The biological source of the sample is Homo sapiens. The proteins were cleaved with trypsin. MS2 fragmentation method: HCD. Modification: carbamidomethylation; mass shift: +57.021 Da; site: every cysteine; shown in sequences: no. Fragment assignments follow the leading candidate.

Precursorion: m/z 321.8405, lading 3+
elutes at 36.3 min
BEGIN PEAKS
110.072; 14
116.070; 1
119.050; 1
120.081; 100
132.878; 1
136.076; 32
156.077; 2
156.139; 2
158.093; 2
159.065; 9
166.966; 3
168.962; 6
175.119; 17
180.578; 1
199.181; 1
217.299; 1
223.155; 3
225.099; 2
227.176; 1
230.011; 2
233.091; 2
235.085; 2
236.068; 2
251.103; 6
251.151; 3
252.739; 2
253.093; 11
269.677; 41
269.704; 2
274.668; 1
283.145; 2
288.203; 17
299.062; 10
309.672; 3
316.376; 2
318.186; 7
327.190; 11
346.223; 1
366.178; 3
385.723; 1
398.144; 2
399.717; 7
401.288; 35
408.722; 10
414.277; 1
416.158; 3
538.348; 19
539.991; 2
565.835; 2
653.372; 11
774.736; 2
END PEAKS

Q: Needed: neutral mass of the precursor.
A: 962.500 Da, i.e. (m/z − 1.00728) × 3.

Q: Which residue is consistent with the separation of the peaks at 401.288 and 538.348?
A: Difference 137.060, in line with histidine (H) (residue mass 137.059).

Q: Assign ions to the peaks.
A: 175.119 y1, 288.203 y2, 401.288 y3, 538.348 y4, 269.677 y4^2+, 653.372 y5, 327.190 y5^2+, 408.722 y6^2+, 158.093 y1-NH3, 318.186 y5-H2O^2+, 399.717 y6-H2O^2+, 283.145 a2, 199.181 int. LL-CO, 223.155 int. HL-CO, 225.099 int. DH-CO, 227.176 int. LL, 251.151 int. HL, 253.093 int. DH, 366.178 int. DHL, 416.158 int. YDH, 110.072 imm H, 120.081 imm F, 136.076 imm Y

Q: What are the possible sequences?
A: FYDHLLR (confidence 99%)

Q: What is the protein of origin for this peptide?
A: Tumor necrosis factor receptor superfamily member 13B (TNFRSF13B, O14836), residues 78 to 84.